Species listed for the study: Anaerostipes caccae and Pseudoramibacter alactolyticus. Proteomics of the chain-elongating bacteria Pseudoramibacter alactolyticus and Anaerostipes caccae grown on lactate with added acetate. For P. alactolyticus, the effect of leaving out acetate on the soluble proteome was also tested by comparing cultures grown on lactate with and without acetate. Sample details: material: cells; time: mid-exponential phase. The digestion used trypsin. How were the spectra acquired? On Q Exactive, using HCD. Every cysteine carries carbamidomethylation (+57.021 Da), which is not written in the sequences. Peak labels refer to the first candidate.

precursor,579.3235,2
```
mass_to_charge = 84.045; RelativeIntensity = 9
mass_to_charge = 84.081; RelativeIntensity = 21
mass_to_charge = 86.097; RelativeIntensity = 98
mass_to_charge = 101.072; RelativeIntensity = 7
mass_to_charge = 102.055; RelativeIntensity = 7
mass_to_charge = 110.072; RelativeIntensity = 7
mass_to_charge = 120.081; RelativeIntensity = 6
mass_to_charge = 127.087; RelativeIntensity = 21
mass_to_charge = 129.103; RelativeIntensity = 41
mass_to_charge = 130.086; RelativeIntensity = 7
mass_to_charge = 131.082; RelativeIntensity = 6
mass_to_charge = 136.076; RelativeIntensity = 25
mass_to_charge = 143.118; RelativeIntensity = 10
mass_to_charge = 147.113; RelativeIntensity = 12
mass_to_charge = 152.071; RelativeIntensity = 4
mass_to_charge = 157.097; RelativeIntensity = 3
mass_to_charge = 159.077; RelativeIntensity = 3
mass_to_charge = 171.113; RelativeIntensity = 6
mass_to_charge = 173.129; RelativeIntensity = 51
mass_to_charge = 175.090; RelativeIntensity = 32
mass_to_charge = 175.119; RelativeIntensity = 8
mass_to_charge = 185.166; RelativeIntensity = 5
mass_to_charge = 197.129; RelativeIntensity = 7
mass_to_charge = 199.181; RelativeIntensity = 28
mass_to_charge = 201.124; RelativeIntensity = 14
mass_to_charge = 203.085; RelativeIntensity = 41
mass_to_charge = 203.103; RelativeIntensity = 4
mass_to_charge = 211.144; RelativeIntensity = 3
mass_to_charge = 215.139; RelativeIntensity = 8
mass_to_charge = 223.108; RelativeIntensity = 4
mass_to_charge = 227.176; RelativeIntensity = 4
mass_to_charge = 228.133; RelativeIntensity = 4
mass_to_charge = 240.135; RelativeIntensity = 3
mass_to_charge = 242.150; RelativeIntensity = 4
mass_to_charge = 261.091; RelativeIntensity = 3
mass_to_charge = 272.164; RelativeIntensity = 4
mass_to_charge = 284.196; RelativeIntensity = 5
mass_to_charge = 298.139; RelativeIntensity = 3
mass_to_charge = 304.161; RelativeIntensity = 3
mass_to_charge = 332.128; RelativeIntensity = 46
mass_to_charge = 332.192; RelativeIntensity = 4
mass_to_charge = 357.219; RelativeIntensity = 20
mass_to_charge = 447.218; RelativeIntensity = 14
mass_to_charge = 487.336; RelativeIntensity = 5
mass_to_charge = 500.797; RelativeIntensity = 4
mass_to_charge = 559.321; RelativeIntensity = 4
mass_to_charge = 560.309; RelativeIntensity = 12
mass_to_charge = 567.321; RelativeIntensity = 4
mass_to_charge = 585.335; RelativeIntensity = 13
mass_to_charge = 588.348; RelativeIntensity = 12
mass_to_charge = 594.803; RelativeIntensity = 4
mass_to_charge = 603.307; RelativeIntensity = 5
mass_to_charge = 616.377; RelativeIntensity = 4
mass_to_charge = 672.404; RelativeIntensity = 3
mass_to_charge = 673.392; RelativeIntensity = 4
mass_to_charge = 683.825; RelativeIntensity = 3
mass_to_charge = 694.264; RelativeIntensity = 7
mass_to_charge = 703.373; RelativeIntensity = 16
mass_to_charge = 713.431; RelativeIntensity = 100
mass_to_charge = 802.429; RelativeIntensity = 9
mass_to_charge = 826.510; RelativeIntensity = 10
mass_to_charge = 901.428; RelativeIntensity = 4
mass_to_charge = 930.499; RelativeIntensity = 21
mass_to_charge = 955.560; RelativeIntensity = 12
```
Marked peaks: {"y1": 147.113, "y4": 487.336, "y5": 616.377, "y6": 713.431, "y6^2": 357.219, "y7": 826.510, "y8": 955.560, "b2": 203.085, "b3": 332.128, "y1-H2O": 129.103, "y1-NH3": 130.086, "a2": 175.090, "int IP": 211.144, "int ME": 261.091, "int PEA": 298.139, "imm(E-H2O)": 84.045, "imm(K-NH3)": 84.081, "imm(L/I)": 86.097, "imm(E)": 102.055}
Top candidate: AMEIPEAIRK (prob. 99%)
Mass error: +4.3 ppm
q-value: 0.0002
Protein: Small ribosomal subunit protein uS5 (rpsE, B0MGV4)
Residues: 55-64
Protein's organism: Anaerostipes caccae
Observed mass: 1156.632 Da